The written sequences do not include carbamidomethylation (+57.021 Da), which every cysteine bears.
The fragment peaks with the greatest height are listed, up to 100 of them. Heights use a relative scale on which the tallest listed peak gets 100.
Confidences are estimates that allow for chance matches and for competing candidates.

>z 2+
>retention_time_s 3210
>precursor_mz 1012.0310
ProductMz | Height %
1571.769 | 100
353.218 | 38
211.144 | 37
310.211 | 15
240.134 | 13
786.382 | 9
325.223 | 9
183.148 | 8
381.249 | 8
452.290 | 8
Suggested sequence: AAPLVPADGEIEEALWVSR (0.60)
Fragment annotation: 183.148 (int. PL-CO), 211.144 (int. PL), 240.134 (b_3), 310.211 (int. PLV), 325.223 (a_4), 353.218 (b_4), 381.249 (int. APLV), 452.290 (b_5), 786.382 (y_14^2), 1571.769 (y_14)

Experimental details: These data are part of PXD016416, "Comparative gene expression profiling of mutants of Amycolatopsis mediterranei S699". Organism: Amycolatopsis mediterranei S699. Conditions of this sample: material: cells. Proteins were subjected to digestion with trypsin. MS used: Q Exactive.